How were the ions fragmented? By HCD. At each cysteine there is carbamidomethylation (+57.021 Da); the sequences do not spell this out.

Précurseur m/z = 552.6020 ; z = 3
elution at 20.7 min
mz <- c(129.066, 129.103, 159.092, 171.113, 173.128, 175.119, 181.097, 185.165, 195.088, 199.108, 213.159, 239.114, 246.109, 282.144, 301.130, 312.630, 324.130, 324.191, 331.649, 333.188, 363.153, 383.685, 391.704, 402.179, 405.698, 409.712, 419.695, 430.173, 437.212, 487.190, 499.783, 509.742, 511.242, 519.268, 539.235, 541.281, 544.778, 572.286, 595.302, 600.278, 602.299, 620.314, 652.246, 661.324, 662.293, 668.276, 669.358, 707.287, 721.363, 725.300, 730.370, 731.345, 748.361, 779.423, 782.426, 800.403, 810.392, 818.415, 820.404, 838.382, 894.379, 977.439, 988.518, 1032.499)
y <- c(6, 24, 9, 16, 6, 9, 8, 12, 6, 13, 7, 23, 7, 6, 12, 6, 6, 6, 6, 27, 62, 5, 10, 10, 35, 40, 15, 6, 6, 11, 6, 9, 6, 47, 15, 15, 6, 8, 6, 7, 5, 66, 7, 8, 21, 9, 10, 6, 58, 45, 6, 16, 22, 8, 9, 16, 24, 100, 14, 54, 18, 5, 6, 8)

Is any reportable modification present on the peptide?
No reportable modification.

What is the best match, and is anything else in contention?
  THYHEGLPTTWGTR, 0.99

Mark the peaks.
175.119 → y1+
333.188 → y3+
519.268 → y4+
620.314 → y5+
721.363 → y6+
818.415 → y7+
409.712 → y7++
988.518 → y9+
239.114 → b2+
402.179 → b3+
539.235 → b4+
668.276 → b5+
725.300 → b6+
363.153 → b6++
838.382 → b7+
419.695 → b7++
602.299 → y5-H2O+
800.403 → y7-H2O+
707.287 → b6-H2O+
509.742 → b9-H2O++
511.242 → a4+
810.392 → a7+
171.113 → internal-GL
181.097 → internal-PT-H2O
199.108 → internal-PT
301.130 → internal-HY
324.130 → internal-HEG
430.173 → internal-YHE
437.212 → internal-HEGL
487.190 → internal-YHEG
159.092 → imm W